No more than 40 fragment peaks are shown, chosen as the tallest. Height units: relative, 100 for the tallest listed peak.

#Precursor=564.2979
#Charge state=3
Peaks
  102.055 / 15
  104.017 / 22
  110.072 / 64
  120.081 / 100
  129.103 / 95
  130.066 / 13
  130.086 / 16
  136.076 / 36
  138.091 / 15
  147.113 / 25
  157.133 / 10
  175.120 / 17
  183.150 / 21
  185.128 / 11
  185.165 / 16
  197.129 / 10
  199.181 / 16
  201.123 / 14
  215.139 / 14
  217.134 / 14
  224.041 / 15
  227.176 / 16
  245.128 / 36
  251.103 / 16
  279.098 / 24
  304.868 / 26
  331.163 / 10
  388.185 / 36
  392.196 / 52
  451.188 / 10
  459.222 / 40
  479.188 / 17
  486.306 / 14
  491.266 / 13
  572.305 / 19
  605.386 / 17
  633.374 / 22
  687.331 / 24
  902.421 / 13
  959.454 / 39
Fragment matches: {"y1": 147.113, "y3": 331.163, "y4": 388.185, "y5": 459.222, "y6": 572.305, "y7": 687.331, "y10": 902.421, "y11": 959.454, "b4": 486.306, "b5": 633.374, "y1-18": 129.103, "y1-17": 130.086, "a5": 605.386, "int. PFF": 392.196, "int. PFFV": 491.266, "imm(F)": 120.081}
Assignment: KIPFFVGGSADLAGSN(-17.03)K (70%)

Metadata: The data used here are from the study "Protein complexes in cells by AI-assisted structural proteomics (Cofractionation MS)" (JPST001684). Derived from Bacillus subtilis subsp. subtilis str. 168. Protein digestion was performed with trypsin. The mass spectrometer used for acquisition was Q Exactive.